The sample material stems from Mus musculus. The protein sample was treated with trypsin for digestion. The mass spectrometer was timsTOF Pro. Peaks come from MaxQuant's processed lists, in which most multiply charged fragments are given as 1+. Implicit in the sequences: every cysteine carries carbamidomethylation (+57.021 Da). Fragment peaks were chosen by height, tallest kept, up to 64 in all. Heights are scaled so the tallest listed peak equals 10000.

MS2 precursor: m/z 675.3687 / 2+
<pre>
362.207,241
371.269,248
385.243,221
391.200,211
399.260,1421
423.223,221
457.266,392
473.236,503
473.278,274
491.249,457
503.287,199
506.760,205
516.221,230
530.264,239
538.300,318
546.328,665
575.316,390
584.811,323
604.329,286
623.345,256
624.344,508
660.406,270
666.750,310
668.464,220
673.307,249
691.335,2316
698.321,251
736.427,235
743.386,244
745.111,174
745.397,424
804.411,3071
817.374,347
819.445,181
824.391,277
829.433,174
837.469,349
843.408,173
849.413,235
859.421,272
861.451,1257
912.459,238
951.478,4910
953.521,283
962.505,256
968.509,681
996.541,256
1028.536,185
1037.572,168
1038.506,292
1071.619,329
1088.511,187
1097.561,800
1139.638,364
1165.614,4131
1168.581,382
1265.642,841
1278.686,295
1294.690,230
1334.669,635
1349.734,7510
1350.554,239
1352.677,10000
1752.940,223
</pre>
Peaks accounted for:
* 804.411 = y7
* 951.478 = y8 +F
* 1165.614 = y9 +K(hib)
* 1278.686 = y10 +L
* 399.260 = b3 +ALK(hib)
* 546.328 = b4 +F
* 371.269 = a3
* 1349.734 = prec
Putative peptide: ALK(hib)FLEDSNVK
Match confidence: fairly confident
PTMs: hydroxyisobutyrylation on K3; Calculated mass: 1348.7238 Da; Share of listed intensity explained: 43%; Bonds covered: 4 of 10; Protein: Calmin (Clmn, Q8C5W0); Species: Mus musculus; Observed mass: 1348.723 Da